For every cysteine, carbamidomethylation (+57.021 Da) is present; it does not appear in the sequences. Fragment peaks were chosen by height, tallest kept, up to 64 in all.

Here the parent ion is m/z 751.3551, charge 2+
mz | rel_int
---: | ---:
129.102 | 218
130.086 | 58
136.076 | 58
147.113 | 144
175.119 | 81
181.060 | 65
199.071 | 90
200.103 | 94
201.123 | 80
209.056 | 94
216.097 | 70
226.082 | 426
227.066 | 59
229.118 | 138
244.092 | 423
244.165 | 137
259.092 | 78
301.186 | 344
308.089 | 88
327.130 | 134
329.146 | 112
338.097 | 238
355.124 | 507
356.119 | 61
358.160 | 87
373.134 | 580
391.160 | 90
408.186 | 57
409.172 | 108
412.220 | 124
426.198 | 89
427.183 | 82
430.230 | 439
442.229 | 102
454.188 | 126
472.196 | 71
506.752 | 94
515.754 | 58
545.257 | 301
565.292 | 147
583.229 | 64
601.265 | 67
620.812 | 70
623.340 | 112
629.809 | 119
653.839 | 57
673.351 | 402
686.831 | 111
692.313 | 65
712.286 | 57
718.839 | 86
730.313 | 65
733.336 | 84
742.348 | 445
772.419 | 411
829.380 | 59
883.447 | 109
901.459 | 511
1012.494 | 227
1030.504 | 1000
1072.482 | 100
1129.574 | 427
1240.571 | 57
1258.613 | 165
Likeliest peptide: ENEVEEVKDEGPK
Certainty: almost certain
Mods: none
Error: +0.8 ppm
Matched intensity: 80%
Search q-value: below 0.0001
Precursor neutral mass: 1500.696 Da
Residues whose order the peaks leave open: none
Ions assigned:
y1-H2O: 129.102
y1-NH3: 130.086
y1: 147.113
EV-CO internal: 201.123
a2: 216.097
b2-H2O: 226.082
b2-NH3: 227.066
EV internal: 229.118
b2: 244.092
y2: 244.165
EE internal: 259.092
y3: 301.186
b3-H2O: 355.124
EVE internal: 358.160
b3: 373.134
y4-H2O: 412.220
y4: 430.230
y8-H2O++: 442.229
b4-H2O: 454.188
y9-H2O++: 506.752
y9++: 515.754
y5: 545.257
y10++: 565.292
b5-H2O: 583.229
b10++: 601.265
y11-H2O++: 620.812
y11++: 629.809
y6: 673.351
y12++: 686.831
p-H2O++: 742.348
y7: 772.419
y8-H2O: 883.447
y8: 901.459
y9-H2O: 1012.494
y9: 1030.504
b9: 1072.482
y10: 1129.574
y11: 1258.613

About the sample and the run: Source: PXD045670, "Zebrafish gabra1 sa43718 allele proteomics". The sample material stems from Danio rerio. Proteomics of whole brain homogenates from zebrafish larvae carrying the gabra1 sa43718 nonsense allele compared with wildtype siblings. Pools of nine brains per genotype with two biological replicates were analysed to find proteins with abnormal expression after loss of gabra1 function. Experimental condition: material: whole brain homogenate. Digestion was done with trypsin. Measurements were performed with Q Exactive as the instrument.